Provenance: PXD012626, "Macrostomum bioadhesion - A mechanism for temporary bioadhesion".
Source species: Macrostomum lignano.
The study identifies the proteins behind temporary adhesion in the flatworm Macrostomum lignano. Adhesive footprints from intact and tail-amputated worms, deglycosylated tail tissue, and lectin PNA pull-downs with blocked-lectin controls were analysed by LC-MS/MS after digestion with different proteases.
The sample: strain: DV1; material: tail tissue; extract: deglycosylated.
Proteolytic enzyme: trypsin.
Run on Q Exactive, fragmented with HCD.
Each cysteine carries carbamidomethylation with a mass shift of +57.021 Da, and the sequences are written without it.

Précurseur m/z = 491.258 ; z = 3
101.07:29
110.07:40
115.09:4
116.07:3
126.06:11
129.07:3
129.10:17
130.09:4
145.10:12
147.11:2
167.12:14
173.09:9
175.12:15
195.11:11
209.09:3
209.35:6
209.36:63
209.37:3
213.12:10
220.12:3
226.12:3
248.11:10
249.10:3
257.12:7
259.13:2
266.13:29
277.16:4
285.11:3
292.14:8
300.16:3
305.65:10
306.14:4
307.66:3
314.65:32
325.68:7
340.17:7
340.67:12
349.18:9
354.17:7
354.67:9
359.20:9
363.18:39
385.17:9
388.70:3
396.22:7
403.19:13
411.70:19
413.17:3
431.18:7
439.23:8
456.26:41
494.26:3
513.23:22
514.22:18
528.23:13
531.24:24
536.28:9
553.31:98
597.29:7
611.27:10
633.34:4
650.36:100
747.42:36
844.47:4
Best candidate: QHHQPPPPPPPSR [0.99]
Share of listed intensity explained: 74%; Bond coverage: 10 of 12; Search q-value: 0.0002; Measured neutral mass: 1470.752 Da; Residues whose order the peaks leave open: Q1-H2, P11-S12
Interpreted peaks:
m/z 175.12: y1
m/z 359.20: y3
m/z 456.26: y4
m/z 553.31: y5
m/z 277.16: y5(2+)
m/z 650.36: y6
m/z 325.68: y6(2+)
m/z 747.42: y7
m/z 844.47: y8
m/z 266.13: b2
m/z 403.19: b3
m/z 531.24: b4
m/z 314.65: b5(2+)
m/z 363.18: b6(2+)
m/z 411.70: b7(2+)
m/z 439.23: y4-NH3
m/z 220.12: y4-NH3(2+)
m/z 536.28: y5-NH3
m/z 633.34: y6-NH3
m/z 248.11: b2-H2O
m/z 249.10: b2-NH3
m/z 385.17: b3-H2O
m/z 513.23: b4-H2O
m/z 514.22: b4-NH3
m/z 257.12: b4-H2O(2+)
m/z 611.27: b5-NH3
m/z 305.65: b5-H2O(2+)
m/z 306.14: b5-NH3(2+)
m/z 354.17: b6-H2O(2+)
m/z 354.67: b6-NH3(2+)
m/z 101.07: a1
m/z 167.12: int PP-CO
m/z 195.11: int PP
m/z 226.12: int QP
m/z 110.07: immonium H